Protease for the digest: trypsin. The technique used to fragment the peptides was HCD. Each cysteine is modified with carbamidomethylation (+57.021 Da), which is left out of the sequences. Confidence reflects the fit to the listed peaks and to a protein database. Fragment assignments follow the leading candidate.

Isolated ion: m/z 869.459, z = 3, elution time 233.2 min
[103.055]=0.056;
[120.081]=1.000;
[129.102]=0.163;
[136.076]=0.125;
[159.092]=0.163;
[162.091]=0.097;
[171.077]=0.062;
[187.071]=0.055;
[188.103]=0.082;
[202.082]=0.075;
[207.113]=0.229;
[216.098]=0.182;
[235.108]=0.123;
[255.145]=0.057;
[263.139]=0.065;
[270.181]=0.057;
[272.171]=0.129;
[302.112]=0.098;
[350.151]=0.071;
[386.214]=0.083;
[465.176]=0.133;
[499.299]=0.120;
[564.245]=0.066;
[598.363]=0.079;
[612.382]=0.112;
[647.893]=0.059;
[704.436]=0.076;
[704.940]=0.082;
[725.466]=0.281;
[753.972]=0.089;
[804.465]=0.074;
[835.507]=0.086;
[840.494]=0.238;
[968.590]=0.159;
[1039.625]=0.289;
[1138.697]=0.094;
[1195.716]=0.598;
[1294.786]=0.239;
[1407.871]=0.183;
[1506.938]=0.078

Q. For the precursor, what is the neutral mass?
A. From (m/z − 1.00728) × 3 we get 2605.355 Da.

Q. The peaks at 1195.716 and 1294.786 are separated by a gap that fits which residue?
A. Peak-to-peak difference 99.070; matches valine (V), residue mass 99.068.

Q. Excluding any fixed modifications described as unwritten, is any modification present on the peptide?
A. Modifications to report: none.

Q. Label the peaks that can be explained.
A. 272.171 -> y2 +PR, 386.214 -> y3 +N, 499.299 -> y4 +L, 612.382 -> y5 +I, 725.466 -> y6 +L, 840.494 -> y7 +D, 968.590 -> y8 +K, 1039.625 -> y9 +A, 1138.697 -> y10 +V, 1195.716 -> y11 +G, 598.363 -> y11^2, 1294.786 -> y12 +V, 647.893 -> y12^2, 1407.871 -> y13 +L, 704.436 -> y13^2, 1506.938 -> y14 +V, 753.972 -> y14^2, 835.507 -> y15^2 +Y, 235.108 -> b2 +FS, 255.145 -> y2-NH3, 207.113 -> a2, 187.071 -> int(GE), 188.103 -> int(NT-CO), 202.082 -> int(SN), 216.098 -> int(NT), 263.139 -> int(YV), 270.181 -> int(LVG), 302.112 -> int(DW), 350.151 -> int(WY), 465.176 -> int(DWY), 564.245 -> int(DWYV), 120.081 -> F immonium, 136.076 -> Y immonium, 159.092 -> W immonium, 704.940 -> y13^2 M+1

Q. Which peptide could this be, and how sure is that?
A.
1. FSNTGEDWYVLVGVAKDLILNPR (prob. 99%)